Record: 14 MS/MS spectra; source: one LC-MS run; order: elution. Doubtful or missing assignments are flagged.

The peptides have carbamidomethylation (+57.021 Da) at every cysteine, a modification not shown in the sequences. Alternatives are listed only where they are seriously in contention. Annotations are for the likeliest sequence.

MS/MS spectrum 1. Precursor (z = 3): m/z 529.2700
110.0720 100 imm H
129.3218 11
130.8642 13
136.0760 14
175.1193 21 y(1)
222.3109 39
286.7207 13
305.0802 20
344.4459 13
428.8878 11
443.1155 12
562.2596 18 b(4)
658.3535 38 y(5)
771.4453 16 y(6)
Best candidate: RFEEHDIQNLQR isolated at M+1, 0.90

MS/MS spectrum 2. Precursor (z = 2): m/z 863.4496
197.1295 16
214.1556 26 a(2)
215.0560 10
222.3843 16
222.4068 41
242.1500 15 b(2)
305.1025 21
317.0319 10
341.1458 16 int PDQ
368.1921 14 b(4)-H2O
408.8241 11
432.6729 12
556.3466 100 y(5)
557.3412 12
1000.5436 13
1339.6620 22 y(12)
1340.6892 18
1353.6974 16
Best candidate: QLGSPDQLSQDPALQK isolated at M+1, 0.50; QLGSPDQLSQ[+0.9840]DPALQK, 0.05
A deamidated peptide is hard to tell from a heavier isotope of the unmodified one.

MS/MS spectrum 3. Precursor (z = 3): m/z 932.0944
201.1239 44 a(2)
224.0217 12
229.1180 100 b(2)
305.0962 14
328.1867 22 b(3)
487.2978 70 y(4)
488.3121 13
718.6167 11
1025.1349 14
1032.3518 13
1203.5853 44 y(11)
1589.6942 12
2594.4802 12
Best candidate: VEVLDDEDESCIANPSQSTTDPSKR isolated at M+2, 0.55

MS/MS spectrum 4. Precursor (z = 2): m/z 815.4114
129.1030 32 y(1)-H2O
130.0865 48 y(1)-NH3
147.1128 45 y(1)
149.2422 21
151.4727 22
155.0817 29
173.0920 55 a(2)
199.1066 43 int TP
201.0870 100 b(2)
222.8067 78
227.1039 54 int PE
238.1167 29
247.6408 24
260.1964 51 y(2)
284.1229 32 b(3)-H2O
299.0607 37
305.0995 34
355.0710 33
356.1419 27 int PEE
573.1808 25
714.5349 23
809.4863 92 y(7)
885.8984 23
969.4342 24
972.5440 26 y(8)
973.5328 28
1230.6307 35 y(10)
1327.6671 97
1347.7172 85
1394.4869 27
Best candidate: EATPEEYHLAEVLK isolated at M+1, 0.99

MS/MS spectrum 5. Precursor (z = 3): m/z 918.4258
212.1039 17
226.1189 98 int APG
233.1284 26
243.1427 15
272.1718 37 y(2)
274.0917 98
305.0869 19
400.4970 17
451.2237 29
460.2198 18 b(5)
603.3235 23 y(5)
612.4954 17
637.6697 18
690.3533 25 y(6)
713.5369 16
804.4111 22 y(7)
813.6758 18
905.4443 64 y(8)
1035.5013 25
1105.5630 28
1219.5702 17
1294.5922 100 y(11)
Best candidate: YAPGAPQPSTPNYNPYETNSPYAPR isolated at M+1, 0.50; YAPGAPQPSTPNYN[+0.9840]PYETNSPYAPR, 0.15; YAPGAPQPSTPN[+0.9840]YNPYETNSPYAPR, 0.15
A deamidated peptide is hard to tell from a heavier isotope of the unmodified one.

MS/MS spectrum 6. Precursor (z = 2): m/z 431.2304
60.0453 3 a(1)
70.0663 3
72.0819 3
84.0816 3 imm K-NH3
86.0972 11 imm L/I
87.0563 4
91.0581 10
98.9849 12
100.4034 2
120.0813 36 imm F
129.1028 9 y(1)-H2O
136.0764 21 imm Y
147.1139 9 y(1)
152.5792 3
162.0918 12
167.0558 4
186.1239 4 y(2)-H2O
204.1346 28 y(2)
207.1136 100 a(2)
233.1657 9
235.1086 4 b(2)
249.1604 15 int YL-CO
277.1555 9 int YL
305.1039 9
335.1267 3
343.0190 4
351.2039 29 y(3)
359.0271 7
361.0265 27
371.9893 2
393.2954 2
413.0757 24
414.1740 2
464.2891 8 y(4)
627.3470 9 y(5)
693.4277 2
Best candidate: SFYLFGK, 0.99

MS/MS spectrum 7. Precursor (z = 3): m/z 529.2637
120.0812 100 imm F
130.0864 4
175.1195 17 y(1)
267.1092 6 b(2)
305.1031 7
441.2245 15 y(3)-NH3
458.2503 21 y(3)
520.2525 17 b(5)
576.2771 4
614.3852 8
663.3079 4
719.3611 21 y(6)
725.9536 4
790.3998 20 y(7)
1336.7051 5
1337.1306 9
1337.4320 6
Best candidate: EHGPVFQAGGFPWR isolated at M+1, 0.90

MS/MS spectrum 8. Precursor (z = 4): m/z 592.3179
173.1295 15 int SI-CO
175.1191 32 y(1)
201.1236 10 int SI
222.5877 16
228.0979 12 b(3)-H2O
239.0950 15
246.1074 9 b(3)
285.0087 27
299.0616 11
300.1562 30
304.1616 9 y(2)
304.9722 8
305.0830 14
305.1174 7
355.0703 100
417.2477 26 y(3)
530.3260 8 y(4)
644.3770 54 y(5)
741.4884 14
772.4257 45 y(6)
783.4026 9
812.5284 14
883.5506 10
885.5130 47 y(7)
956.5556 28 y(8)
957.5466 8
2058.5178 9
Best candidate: SASIAQVHDTATQVALQNIIER isolated at M+1, 0.85

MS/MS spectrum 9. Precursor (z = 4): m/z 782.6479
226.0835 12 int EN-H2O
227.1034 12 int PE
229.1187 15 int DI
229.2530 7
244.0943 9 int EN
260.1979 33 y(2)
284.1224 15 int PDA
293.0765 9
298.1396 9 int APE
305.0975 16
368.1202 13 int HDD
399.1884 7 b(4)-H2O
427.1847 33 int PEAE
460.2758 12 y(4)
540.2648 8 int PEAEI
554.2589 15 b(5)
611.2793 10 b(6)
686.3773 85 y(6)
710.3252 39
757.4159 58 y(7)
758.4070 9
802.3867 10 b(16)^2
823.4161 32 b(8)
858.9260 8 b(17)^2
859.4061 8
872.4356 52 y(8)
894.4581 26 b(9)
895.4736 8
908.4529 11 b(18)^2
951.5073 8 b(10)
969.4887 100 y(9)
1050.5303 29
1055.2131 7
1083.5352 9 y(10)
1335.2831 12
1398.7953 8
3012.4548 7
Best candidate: TDTVHGVLAGVSVHDDIVVENPDAPEAEIK isolated at M+1, 0.98

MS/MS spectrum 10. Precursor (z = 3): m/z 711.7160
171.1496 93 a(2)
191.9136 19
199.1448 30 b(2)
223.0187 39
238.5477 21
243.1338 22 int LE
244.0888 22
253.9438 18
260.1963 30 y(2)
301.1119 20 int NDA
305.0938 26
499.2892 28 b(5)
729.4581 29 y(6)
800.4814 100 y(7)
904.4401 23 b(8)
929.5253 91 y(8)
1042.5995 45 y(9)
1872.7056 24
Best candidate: VVTAQQYNDALEAENILIK isolated at M+1, 0.90

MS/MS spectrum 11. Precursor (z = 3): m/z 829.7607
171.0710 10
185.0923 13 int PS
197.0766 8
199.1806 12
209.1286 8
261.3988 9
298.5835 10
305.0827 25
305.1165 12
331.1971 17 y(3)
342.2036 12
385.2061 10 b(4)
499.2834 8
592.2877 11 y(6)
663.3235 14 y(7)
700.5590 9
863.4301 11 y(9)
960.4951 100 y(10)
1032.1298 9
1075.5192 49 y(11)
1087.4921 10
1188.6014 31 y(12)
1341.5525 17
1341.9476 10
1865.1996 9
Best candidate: IGVDVGGTNTDGVILDPSLASSSPSK isolated at M+1, 0.80; IGVDVGGTN[+0.9840]TDGVILDPSLASSSPSK, 0.10
A deamidated peptide is hard to tell from a heavier isotope of the unmodified one.

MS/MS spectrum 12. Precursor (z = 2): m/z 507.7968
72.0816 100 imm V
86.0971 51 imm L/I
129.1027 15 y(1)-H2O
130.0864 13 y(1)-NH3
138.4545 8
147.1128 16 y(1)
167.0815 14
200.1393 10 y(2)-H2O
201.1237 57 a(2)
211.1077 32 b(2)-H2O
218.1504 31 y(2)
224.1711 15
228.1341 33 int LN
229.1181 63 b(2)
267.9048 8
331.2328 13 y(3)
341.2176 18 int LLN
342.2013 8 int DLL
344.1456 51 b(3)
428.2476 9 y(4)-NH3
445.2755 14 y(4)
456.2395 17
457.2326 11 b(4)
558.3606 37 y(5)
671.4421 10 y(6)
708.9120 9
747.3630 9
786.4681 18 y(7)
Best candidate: [+27.9949]-TVDLLNIAK, 0.90

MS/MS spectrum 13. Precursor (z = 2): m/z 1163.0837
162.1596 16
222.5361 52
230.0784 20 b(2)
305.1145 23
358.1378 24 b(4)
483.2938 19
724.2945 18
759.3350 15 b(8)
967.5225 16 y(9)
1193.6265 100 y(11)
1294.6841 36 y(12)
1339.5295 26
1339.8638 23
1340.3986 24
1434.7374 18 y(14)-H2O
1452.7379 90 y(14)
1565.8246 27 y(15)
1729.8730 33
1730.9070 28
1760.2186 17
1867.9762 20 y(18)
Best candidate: DNAGVSNTISATPEYGFGALLAR isolated at M+1, 0.90

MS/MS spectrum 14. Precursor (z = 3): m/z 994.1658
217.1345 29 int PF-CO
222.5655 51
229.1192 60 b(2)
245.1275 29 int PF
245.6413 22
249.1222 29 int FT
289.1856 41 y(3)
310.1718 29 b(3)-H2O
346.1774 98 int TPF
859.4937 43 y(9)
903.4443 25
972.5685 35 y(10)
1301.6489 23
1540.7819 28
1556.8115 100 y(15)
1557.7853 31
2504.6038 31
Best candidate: EVVESSATSSTPFTPTEQELDTLAGLAAK isolated at M+1, 0.60

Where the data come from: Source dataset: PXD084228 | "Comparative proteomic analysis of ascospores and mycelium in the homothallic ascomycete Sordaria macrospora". Origin (species): Sordaria macrospora. Sample conditions: genotype: wild type; medium: SWG medium. Proteolysis: trypsin. The peptide ions were fragmented by HCD; the mass spectrometer was Q Exactive HF.